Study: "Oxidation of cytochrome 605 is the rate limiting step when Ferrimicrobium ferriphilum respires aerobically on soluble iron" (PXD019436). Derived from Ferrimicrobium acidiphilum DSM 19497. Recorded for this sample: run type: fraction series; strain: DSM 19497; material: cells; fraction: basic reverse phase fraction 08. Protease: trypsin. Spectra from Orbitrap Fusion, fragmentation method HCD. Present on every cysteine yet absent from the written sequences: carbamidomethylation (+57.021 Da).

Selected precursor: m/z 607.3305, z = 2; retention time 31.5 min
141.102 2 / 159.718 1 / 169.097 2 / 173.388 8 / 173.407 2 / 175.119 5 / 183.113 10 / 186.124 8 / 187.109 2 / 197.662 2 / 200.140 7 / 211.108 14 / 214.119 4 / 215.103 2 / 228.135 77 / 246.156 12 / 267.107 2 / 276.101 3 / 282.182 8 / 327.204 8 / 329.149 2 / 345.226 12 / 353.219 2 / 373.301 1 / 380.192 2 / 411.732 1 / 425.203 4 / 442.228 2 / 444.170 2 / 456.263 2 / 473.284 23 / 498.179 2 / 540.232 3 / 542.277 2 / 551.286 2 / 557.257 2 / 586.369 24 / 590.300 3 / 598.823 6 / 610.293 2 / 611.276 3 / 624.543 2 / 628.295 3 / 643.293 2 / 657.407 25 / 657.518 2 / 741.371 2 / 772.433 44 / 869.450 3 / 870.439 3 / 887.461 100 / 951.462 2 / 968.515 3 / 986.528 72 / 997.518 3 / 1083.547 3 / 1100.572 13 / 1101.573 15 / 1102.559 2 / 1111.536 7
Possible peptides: {"LNVDN[Deamidated]ALQVAR": 0.99}
PTMs: deamidation on N5
Calculated monoisotopic mass: 1212.6463 Da
Protein: Thioredoxin (trxA2, A0A0D8FT52)
Organism: Ferrimicrobium acidiphilum
Precursor neutral mass: 1212.646 Da
Order not fixed by the main ion series: none
Peaks accounted for: 175.119 (y1), 186.124 (NV-CO internal), 187.109 (VD-CO internal), 200.140 (a2), 211.108 (b2-NH3), 214.119 (NV internal), 215.103 (VD internal), 228.135 (b2), 246.156 (y2), 327.204 (b3), 329.149 (NVD internal), 345.226 (y3), 425.203 (b4-NH3), 442.228 (b4), 473.284 (y4), 540.232 (b5-NH3), 542.277 (y10-NH3++), 557.257 (b5), 586.369 (y5), 598.823 (p-NH3++), 628.295 (b6), 657.407 (y6), 772.433 (y7), 870.439 (y8-NH3), 887.461 (y8), 968.515 (b9), 986.528 (y9), 1083.547 (y10-NH3), 1100.572 (y10), 1101.573 (y10 isotope)